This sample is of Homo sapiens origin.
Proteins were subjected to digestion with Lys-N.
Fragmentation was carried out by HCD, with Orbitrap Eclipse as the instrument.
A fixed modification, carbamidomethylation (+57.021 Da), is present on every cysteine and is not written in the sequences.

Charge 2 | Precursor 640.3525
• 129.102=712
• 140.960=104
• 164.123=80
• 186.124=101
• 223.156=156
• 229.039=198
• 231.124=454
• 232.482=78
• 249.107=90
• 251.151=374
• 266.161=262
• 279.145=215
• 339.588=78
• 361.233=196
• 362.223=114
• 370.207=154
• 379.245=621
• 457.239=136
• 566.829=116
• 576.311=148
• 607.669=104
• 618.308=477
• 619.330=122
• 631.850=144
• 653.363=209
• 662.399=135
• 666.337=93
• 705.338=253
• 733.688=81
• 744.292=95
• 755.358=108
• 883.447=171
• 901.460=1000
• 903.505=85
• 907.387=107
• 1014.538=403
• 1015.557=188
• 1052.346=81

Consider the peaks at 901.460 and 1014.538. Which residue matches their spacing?
Gap 113.078: leucine or isoleucine (L/I), residue mass 113.084.

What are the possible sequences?
KHLPVSPSGKTE
Confidence: high

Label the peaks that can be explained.
int. GK (186.124), int. HL-CO (223.156), y2+ (249.107), int. HL (251.151), b2+ (266.161), b3-H2O+ (361.233), b3-NH3+ (362.223), int. PSGK (370.207), b3+ (379.245), b11++ (566.829), y11++ (576.311), y6+ (618.308), precursor-NH3++ (631.850), b6+ (662.399), y7+ (705.338), y9-H2O+ (883.447), y9+ (901.460), b9+ (903.505), y10+ (1014.538)

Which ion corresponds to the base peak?
m/z 901.460, ion y9+, the last 9 residues (PVSPSGKTE), charge 1+.

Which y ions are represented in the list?
y2, y6, y7, y9, y10 and y11.

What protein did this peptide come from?
Ankyrin-2 (ANK2, Q01484), residues 1959 to 1970.